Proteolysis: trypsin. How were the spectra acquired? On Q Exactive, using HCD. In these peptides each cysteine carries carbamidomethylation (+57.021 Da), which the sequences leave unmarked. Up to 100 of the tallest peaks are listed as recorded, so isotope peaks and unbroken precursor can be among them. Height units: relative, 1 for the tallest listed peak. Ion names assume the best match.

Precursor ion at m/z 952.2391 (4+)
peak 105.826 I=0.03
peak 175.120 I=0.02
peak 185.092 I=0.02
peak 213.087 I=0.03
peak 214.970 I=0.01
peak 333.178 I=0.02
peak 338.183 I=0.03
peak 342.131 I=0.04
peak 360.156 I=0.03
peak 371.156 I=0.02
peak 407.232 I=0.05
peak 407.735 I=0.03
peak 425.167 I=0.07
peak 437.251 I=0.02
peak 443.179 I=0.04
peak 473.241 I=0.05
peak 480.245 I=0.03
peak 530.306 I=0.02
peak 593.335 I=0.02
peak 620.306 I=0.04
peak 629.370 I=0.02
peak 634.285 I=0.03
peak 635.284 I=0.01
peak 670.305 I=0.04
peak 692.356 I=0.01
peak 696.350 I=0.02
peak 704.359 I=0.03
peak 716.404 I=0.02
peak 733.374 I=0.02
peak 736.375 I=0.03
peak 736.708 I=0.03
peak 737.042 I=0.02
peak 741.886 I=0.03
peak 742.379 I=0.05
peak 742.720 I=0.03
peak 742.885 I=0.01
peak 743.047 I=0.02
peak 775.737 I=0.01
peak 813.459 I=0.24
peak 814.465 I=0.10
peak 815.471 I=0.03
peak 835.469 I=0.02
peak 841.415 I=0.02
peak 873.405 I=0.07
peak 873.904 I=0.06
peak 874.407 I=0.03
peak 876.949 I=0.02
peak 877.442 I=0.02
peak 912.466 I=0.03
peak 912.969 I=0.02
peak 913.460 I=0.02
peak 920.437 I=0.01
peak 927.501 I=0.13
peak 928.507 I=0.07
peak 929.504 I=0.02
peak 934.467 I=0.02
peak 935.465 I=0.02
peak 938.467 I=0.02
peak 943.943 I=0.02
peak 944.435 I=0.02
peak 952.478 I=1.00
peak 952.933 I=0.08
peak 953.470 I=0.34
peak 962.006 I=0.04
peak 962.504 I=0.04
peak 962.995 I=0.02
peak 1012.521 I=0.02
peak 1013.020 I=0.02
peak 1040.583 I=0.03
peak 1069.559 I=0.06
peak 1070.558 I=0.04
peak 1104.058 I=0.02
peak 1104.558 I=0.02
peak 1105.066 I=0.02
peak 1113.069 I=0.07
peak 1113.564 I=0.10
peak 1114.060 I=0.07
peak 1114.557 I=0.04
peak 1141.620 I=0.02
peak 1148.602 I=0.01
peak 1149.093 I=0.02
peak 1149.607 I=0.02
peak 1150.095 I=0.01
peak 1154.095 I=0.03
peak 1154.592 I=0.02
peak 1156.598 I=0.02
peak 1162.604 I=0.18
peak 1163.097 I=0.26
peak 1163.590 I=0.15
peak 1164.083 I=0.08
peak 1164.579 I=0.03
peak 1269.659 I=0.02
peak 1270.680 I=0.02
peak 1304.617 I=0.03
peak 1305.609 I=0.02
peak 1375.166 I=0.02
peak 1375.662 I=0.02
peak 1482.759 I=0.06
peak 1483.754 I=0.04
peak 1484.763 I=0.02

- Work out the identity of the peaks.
  y1+ +R (175.12) | y4+ +QNI (530.31) | y5+ +V (629.37) | y6+ +S (716.40) | y7+ +P (813.46) | y7++ (407.23) | y8+ +N (927.50) | y9+ +L (1040.58) | y10+ +T (1141.62) | y11+ +E (1270.68) | y13+ +PD (1482.76) | y13++ (741.89) | b3+ +TVH (338.18) | b4+ +V (437.25) | b6+ +MQ (696.35) | b15++ (841.42) | b16++ +A (876.95) | b17++ +A (912.47) | b18++ +V (962.01) | b19++ +T (1012.52) | b20+++ +S (704.36) | b21++ +N (1113.07) | b21+++ (742.38) | b22++ +V (1162.60) | y13-NH3++ (733.37) | b21-H2O++ (1104.06) | b22-NH3++ (1154.10) | b26-NH3++ (1375.17) | int PS (185.09) | int PD (213.09) | int PDE (342.13) | int PDET (443.18) | int PDETLN (670.31) | y7++ isotope (407.74) | b21+++ isotope (742.72) | y7+ isotope (814.47) | y7+ 2nd isotope (815.47) | b17++ isotope (912.97) | y8+ isotope (928.51) | y8+ 2nd isotope (929.50) | b18++ isotope (962.50) | b19++ isotope (1013.02) | b21-H2O++ isotope (1104.56) | b21-H2O++ 2nd isotope (1105.07) | b21++ isotope (1113.56) | b21++ 2nd isotope (1114.06) | b21++ 3rd isotope (1114.56) | b22-NH3++ isotope (1154.59) | b22++ isotope (1163.10) | b22++ 2nd isotope (1163.59) | b22++ 3rd isotope (1164.08) | b26-NH3++ isotope (1375.66) | y13+ isotope (1483.75) | y13+ 2nd isotope (1484.76)

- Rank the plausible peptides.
  1) TVHVMQPLHTLTEGHAAVTSNVPDETLNPSVQNIR	99%

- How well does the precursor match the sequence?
  Error +1.5 ppm vs. calculated m/z 952.2377.